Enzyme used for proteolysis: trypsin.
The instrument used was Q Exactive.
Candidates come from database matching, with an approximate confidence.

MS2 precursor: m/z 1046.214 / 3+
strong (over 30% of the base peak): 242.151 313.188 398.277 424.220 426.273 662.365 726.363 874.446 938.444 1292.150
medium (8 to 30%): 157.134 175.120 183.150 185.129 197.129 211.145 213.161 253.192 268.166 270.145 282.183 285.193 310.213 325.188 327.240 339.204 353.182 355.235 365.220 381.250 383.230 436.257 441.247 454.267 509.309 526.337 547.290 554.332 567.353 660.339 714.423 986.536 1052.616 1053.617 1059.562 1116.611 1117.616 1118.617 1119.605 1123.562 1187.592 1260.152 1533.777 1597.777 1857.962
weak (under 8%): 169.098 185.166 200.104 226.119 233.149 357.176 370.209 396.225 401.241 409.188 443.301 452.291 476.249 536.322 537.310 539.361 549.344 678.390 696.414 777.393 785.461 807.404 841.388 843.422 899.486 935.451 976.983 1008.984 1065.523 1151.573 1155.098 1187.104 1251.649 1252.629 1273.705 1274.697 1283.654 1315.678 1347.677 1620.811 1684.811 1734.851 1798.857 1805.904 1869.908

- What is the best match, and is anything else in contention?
  AGLALQPIATALFANSPFTEGKPN[+0.9840]GFLSM[+15.9949]R
Conf.: 99%
Runners-up: nothing close

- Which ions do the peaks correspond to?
  175.120: y1
409.188: y3
726.363: y6
841.388: y7
938.444: y8
1123.562: y10
1597.777: y14
1684.811: y15
1798.857: y16
935.451: y17 2+
1008.984: y18 2+
1065.523: y19 2+
1151.573: y21 2+
1292.150: y24 2+
242.151: b3
313.188: b4
426.273: b5
554.332: b6
662.365: y6-CH4SO
777.393: y7-CH4SO
874.446: y8-CH4SO
1059.562: y10-CH4SO
1533.777: y14-CH4SO
1620.811: y15-CH4SO
1734.851: y16-CH4SO
976.983: y18-CH4SO 2+
1260.152: y24-CH4SO 2+
1283.654: y24-NH3 2+
1347.677: y25-NH3 2+
536.322: b6-H2O
537.310: b6-NH3
285.193: a4
398.277: a5
526.337: a6
282.183: internal-PIA
339.204: internal-LQP
355.235: internal-GLAL
383.230: internal-PIAT
452.291: internal-LQPI
454.267: internal-PIATA
567.353: internal-PIATAL
660.339: internal-PFTEGK

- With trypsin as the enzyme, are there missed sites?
  It has none.